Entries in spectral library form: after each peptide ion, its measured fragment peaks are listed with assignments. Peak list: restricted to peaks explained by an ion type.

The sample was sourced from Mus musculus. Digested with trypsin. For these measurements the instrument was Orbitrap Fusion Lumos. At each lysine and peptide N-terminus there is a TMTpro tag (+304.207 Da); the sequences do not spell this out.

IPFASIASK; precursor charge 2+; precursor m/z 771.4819
{120.080, 13} <imm F>
{217.133, 40} <int. PF-CO>
{245.128, 50} <int. PF>
{305.214, 357} <intact tag>
{316.164, 71} <int. PFA>
{390.302, 499} <a1>
{403.196, 49} <int. PFAS>
{418.298, 999} <b1>
{451.319, 146} <y1>
{515.351, 10} <b2>
{516.280, 29} <int. PFASI>
{538.351, 212} <y2>
{587.318, 19} <int. PFASIA>
{609.388, 236} <y3>
{634.425, 21} <a3>
{662.418, 50} <b3>
{705.462, 10} <a4>
{722.472, 76} <y4>
{733.454, 43} <b4>
{809.503, 114} <y5>
{820.483, 46} <b5>
{880.540, 83} <y6>
{915.562, 21} <b6-H2O>
{933.572, 28} <b6>
{1004.609, 37} <b7>
{1027.607, 34} <y7>
{1091.640, 14} <b8>
{1106.648, 43} <y8-H2O>
{1124.660, 579} <y8>
Conf.: 99%